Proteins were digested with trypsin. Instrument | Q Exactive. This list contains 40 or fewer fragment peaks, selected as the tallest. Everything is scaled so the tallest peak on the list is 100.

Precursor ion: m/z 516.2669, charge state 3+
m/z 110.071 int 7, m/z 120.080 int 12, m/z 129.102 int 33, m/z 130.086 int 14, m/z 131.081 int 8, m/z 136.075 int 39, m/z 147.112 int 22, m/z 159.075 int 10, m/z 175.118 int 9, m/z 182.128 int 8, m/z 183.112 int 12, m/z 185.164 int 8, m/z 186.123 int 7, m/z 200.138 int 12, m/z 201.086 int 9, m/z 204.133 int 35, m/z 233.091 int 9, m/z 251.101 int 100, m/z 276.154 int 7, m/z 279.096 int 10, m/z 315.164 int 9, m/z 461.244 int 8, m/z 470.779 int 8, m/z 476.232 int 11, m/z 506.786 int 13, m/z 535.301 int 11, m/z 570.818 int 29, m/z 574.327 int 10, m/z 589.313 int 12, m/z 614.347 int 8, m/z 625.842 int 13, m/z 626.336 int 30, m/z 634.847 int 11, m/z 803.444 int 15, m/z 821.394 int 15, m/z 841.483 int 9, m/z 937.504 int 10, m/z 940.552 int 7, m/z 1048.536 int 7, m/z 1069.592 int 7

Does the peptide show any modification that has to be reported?
No, none.

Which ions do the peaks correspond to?
- y1, 147.11
- y2, 204.13
- y6, 614.35
- y8, 841.48
- y9, 940.55
- y9^2, 470.78
- y10, 1069.59
- y10^2, 535.30
- y11^2, 570.82
- y12^2, 634.85
- b2, 279.10
- y1-H2O, 129.10
- y1-NH3, 130.09
- y2-H2O, 186.12
- y3-H2O, 315.16
- y12-H2O^2, 625.84
- y12-NH3^2, 626.34
- a2, 251.10
- AE internal, 201.09
- immonium Y, 136.08

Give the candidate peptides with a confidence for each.
1. DYQAEVARPALEGK (prob. 99%)

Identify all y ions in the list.
y1, y2, y6, y8, y9, y10, y11 and y12.

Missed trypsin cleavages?
No.

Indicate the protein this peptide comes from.
RNA helicase (IFIH1, A0A671XWD1), residues 297 to 310.